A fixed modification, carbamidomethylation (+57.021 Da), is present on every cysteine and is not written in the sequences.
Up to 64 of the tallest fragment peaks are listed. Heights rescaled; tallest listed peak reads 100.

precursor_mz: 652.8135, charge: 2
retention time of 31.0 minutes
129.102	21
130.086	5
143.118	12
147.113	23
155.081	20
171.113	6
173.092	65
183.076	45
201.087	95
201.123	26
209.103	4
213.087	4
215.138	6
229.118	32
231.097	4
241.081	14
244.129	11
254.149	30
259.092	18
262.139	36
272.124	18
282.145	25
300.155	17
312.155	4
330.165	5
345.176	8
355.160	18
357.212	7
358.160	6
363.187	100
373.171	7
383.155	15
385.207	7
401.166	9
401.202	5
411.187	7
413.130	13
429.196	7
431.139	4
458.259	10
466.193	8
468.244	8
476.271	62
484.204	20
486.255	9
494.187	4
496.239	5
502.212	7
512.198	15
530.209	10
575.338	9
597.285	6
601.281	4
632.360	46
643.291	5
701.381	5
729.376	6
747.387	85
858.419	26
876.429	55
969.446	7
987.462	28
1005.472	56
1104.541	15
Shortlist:
1. EAVEEN(deam)GVITDK - almost certain, 99%
Modifications: deamidation on N6
Chemical formula: C54H89N13O24
Matched intensity: 82%
Species: Homo sapiens
Observed mass: 1303.612 Da
Order taken from the database: E1-A2
Assigned peaks:
363.187 → y3
201.087 → b2
747.387 → y7
173.092 → a2
476.271 → y4
1005.472 → y9
876.429 → y8
632.360 → y6
183.076 → b2-H2O
262.139 → y2
229.118 → VE internal
987.462 → y9-H2O
201.123 → VE-CO internal
858.419 → y8-H2O
282.145 → b3-H2O
147.113 → y1
129.102 → y1-H2O
272.124 → N(deam)GV internal
259.092 → EE internal
300.155 → b3
1104.541 → y10
241.081 → EE-H2O internal
143.118 → AV-CO internal
244.129 → y2-H2O
458.259 → y4-H2O
401.166 → EN(deam)GV internal
575.338 → y5
345.176 → y3-H2O
385.207 → N(deam)GVI internal
411.187 → b4-H2O
429.196 → b4
729.376 → y7-H2O
358.160 → VEE internal
171.113 → AV internal
215.138 → IT internal
130.086 → y1-NH3
401.202 → a4
330.165 → ITD internal
231.097 → EE-CO internal
431.139 → EEN(deam)G internal
312.155 → ITD-H2O internal

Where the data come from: In terms of species, the sample is from Homo sapiens. Experimental condition: clinical group: histologically normal; time: adult; material: testis; extract: basic reversed-phase peptide fractionation; method: basic reversed-phase fractionation, LTQ Orbitrap Elite; fraction: 08. Enzymatic digestion was performed using trypsin. Precursor fragmentation: HCD.